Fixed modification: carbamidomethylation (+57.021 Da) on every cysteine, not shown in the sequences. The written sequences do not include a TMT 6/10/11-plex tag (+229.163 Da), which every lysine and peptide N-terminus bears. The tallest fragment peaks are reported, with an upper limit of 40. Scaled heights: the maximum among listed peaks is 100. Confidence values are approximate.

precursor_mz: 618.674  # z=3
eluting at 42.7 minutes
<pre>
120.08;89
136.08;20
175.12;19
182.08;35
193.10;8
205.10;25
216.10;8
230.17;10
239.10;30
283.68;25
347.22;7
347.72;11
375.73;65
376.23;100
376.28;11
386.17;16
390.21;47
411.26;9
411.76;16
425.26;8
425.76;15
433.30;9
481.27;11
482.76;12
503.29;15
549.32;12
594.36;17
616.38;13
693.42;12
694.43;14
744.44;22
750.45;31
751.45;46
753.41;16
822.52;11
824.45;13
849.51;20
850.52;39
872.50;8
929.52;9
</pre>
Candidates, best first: {"GVYFGATGGAGALLSQR": "near certain, 99%"}
PTMs: only the fixed ones | Formula: C80[13C]4H133N22[15N]O24 | Calculated monoisotopic mass: 1852.9998 Da | Bonds covered: 10 of 16 | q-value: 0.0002 | Protein: Fe-S-containing hydro-lyase (DQK91_21625, A0A6P1ZAK1) | Residues: 119-135 | Organism: Oceanidesulfovibrio marinus | Precursor neutral mass: 1853.000 Da | Residues the ladder does not order: G1-Y3, F4-G5, G9-A10, G11-A12, S15-Q16
Annotated peaks:
m/z 120.08: immonium F
m/z 136.08: immonium Y
m/z 175.12: y1+
m/z 216.10: internal-TGG
m/z 230.17: whole tag
m/z 390.21: y3+
m/z 503.29: y4+
m/z 549.32: b3+
m/z 616.38: y5+
m/z 744.44: y7+
m/z 753.41: b5+
m/z 824.45: b6+
m/z 872.50: y9+
m/z 929.52: y10+

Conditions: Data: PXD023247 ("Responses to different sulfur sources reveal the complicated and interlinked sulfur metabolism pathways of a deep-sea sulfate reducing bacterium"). Source organism: Oceanidesulfovibrio marinus. Sample conditions: run type: fraction series; strain: CS1; material: cells. Digestion was done with trypsin. The spectra come from Q Exactive Plus, and fragmentation was by HCD.